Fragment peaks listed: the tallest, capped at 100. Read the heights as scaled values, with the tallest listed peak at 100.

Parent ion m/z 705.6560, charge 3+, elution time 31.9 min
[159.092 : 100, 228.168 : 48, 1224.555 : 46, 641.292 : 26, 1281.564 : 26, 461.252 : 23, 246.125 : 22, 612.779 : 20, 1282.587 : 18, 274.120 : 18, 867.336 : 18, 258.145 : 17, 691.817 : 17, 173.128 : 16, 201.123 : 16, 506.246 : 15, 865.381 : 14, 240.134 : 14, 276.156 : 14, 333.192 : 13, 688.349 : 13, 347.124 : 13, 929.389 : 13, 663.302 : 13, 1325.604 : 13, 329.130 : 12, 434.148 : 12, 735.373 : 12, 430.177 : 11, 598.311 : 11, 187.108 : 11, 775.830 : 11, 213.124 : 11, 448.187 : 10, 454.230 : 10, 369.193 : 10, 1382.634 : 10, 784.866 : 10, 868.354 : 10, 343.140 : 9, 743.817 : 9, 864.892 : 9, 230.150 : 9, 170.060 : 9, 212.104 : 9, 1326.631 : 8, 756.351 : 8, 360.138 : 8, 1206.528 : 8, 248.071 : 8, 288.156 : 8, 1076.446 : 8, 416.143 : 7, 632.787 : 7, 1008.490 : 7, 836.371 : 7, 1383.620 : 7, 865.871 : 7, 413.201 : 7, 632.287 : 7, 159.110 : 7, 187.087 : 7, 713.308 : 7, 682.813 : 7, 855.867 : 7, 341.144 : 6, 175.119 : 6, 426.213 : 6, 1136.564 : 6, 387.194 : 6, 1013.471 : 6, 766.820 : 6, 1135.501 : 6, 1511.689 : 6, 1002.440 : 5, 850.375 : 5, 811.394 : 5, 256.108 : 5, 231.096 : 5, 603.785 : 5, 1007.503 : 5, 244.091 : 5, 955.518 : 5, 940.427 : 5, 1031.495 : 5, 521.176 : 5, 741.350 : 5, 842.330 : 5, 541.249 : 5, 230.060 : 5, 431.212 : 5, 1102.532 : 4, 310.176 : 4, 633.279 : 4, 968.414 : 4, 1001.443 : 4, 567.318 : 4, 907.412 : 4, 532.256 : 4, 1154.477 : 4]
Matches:
* ISWC(cam)SVTPNYD(cam)HHGAWK | less likely
* ISWC(cam)SVTPNYDH(cam)HGAWK | less likely
Positional isomers that this scan does not fully resolve.
Precursor neutral mass: 2113.946 Da
Marked peaks (first sequence): 333.192 = y2+, 461.252 = y4+, 598.311 = y5+, 735.373 = y6+, 907.412 = y7+, 1281.564 = y10+, 641.292 = y10++, 1382.634 = y11+, 691.817 = y11++, 741.350 = y12++, 784.866 = y13++, 864.892 = y14++, 1001.443 = y16++, 201.123 = b2+, 632.287 = y10-H2O++, 632.787 = y10-NH3++, 682.813 = y11-H2O++, 855.867 = y14-H2O++, 369.193 = b3-H2O+, 173.128 = a2+, 288.156 = internal SVT, 434.148 = internal SWC(cam), 448.187 = internal C(cam)SVT, 159.092 = immonium W

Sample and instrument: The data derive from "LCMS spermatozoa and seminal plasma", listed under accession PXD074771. The sample was obtained from Equus caballus. Experimental condition: material: seminal plasma. The proteins had been digested by trypsin. For these measurements the instrument was Q Exactive HF and fragmentation was done by HCD.